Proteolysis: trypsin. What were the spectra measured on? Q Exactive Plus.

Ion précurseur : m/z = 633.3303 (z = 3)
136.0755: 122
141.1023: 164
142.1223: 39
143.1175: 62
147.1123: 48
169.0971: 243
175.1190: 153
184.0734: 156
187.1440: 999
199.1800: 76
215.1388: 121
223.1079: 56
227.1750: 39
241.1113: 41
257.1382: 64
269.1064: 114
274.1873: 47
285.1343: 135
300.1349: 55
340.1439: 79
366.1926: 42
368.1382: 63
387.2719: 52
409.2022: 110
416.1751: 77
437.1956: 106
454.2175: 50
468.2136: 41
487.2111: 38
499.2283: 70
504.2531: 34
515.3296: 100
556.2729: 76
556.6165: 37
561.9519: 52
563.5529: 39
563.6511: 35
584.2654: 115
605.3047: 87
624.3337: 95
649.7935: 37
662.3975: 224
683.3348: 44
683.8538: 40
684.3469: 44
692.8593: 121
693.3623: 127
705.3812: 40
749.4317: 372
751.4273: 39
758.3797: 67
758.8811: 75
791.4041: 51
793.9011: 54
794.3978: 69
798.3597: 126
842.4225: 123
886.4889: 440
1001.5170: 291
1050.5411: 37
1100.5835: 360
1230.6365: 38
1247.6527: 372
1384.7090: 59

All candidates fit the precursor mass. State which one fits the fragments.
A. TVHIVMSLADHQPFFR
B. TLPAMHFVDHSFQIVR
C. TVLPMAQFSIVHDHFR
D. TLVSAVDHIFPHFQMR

Pick B, TLPAMHFVDHSFQIVR. Series b and y, matched ions: 1 for A, 17 for B, 1 for C and 3 for D.

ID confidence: almost certain, 99%
Annotated peaks: 141.10 int. PA-CO; 169.10 int. PA; 175.12 y1; 187.14 a2; 215.14 b2; 241.11 int. MH-CO; 257.14 int. HF-CO; 269.11 int. MH; 274.19 y2; 285.13 int. HF; 300.13 int. PAM; 340.14 int. AMH; 387.27 y3; 416.18 int. MHF; 437.20 int. PAMH; 487.21 int. AMHF; 499.23 int. HFVD; 515.33 y4; 561.95 y14^3; 584.27 int. PAMHF; 624.33 y10^2; 662.40 y5; 683.33 int. PAMHFV; 683.85 y11-H2O^2; 684.35 y11-NH3^2; 692.86 y11^2; 693.36 y11^2+i; 749.43 y6; 758.38 y12^2; 758.88 y12^2+i; 793.90 y13^2; 794.40 y13^2+i; 842.42 y14^2; 886.49 y7; 1001.52 y8; 1100.58 y9; 1230.64 y10-NH3; 1247.65 y10; 1384.71 y11